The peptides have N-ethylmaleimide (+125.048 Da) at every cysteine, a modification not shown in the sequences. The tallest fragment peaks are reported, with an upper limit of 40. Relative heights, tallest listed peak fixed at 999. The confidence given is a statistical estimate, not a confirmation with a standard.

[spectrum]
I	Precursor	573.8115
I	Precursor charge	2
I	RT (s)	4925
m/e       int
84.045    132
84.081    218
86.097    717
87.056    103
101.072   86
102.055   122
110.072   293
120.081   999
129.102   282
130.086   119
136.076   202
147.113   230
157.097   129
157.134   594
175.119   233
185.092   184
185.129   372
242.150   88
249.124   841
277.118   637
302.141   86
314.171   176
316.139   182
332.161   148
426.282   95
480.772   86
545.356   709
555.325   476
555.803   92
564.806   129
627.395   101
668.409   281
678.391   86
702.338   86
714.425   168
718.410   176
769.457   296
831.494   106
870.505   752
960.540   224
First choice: FETTIGTHLK
How sure: confident
Modified residues: none; Theoretical neutral mass: 1145.6081 Da; Cleavages seen: 5 of 9; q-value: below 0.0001; Neutral mass: 1145.608 Da; Residues whose order the peaks leave open: F1-E2, G6-L9
Assigned peaks: 84.045 = imm. E-H2O; 84.081 = imm. K-NH3; 86.097 = imm. L/I; 102.055 = imm. E; 110.072 = imm. H; 120.081 = imm. F; 129.102 = y(1)-H2O+; 130.086 = y(1)-NH3+; 147.113 = y(1)+; 249.124 = a(2)+; 277.118 = b(2)+; 555.325 = y(5)+; 564.806 = precursor-H2O++; 668.409 = y(6)+; 769.457 = y(7)+; 870.505 = y(8)+
Apparently also in the isolation window: AIELSLKENK/2 at m/z 572.83, with 185.129 = b(2)+; 314.171 = b(3)+; 718.410 = y(6)+; 831.494 = y(7)+; 960.540 = y(8)+

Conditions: Source organism: Drosophila melanogaster. The protein sample was treated with trypsin for digestion. For these measurements the instrument was Q Exactive Plus and fragmentation was done by HCD.